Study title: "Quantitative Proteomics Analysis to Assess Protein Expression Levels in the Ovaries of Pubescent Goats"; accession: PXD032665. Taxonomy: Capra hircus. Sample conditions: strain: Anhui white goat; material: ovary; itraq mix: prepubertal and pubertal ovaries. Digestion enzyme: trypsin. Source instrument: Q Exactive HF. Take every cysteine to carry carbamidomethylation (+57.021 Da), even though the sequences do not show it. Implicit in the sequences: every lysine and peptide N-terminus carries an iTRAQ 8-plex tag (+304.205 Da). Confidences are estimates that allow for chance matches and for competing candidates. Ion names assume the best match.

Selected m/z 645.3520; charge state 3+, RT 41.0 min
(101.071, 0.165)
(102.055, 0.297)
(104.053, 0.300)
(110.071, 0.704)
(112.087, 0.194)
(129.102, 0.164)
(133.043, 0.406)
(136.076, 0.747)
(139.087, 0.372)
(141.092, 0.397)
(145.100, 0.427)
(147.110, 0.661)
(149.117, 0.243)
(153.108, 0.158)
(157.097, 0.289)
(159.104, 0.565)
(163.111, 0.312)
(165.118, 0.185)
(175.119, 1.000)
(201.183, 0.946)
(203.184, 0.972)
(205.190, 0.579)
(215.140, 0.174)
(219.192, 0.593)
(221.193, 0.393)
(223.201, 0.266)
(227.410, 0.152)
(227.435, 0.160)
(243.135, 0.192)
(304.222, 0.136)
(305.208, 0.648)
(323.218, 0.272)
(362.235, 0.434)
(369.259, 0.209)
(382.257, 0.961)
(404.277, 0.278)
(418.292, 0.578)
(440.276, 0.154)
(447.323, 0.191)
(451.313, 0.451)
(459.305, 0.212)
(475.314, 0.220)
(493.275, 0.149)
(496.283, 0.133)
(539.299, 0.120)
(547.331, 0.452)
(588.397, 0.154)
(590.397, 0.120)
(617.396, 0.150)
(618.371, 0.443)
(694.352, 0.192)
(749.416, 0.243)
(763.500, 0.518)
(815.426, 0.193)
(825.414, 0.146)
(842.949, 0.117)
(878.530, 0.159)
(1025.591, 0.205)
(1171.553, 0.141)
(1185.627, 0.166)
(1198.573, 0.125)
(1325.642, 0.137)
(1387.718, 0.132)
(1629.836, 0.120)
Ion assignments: 175.119 y1 +R, 763.500 y4 +GVK, 382.257 y4^2, 878.530 y5 +D, 1025.591 y6 +F, 1185.627 y7 +C, 1387.718 y9 +AM, 694.352 y9^2, 418.292 b1 +L, 547.331 b2 +E, 618.371 b3 +A, 749.416 b4 +M, 1171.553 b7 +CFD, 590.397 y2-NH3, 102.055 immonium E, 104.053 immonium M, 112.087 immonium R-NH3, 133.043 immonium C(cam), 305.208 whole tag
Peptide call: LEAMCFDGVKR
ID confidence: 99%
Modified residues: only the fixed ones; Formula: C70[13C]14H140N22[15N]2O23S2; Monoisotopic mass: 1933.0375 Da; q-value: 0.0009; Observed mass: 1933.034 Da